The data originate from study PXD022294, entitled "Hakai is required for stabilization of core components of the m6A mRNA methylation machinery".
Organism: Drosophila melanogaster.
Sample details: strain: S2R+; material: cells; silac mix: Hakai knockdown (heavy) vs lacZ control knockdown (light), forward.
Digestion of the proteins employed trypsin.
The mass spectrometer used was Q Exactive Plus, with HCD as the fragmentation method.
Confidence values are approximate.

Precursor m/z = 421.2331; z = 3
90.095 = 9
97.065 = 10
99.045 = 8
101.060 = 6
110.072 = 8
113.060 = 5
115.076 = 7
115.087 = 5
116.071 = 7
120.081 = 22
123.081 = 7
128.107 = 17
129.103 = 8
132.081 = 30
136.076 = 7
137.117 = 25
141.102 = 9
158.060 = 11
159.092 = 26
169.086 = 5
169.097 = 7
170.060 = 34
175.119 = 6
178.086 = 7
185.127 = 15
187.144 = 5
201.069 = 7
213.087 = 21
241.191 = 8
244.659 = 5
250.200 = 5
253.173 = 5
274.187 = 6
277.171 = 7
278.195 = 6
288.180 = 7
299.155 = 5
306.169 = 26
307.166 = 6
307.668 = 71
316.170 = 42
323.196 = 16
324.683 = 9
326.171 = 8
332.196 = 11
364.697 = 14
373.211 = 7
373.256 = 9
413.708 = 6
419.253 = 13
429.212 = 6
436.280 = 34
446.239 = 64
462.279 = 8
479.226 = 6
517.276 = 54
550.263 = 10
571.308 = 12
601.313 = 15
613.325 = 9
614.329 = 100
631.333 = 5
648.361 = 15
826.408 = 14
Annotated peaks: y1 +R[Label:13C(6)15N(4)] (185.127), y2 +F (332.196), y3 +N (446.239), y4 +A (517.276), y5 +P (614.329), y5(2+) (307.668), y7 +PD (826.408), y7(2+) (413.708), b2 +WK[Label:13C(6)15N(2)] (323.196), b3 +I (436.280), b5 +PD (648.361), b5(2+) (324.683), b6(2+) +P (373.211), y3-NH3 (429.212), y5-NH3(2+) (299.155), b2-NH3 (306.169), b3-NH3 (419.253), b5-NH3 (631.333), b5-NH3(2+) (316.170), b6-NH3(2+) (364.697), internal PA-CO (141.102), internal PA (169.097), internal PD (213.087), internal K[Label:13C(6)15N(2)]I (250.200), internal IPD (326.171), internal K[Label:13C(6)15N(2)]IPD (462.279), immonium F (120.081), immonium W (159.092)
What it could be:
1. WK[Label:13C(6)15N(2)]IPDPANFR[Label:13C(6)15N(4)], 99%
Molecular formula: C47[13C]12H86N10[15N]6O14 | Share of listed intensity explained: 65% | Source protein: Uncharacterized protein, isoform B (Dmel\CG7737, A0A0B4LET0) | Location: 425-434 | Precursor neutral mass: 1260.677 Da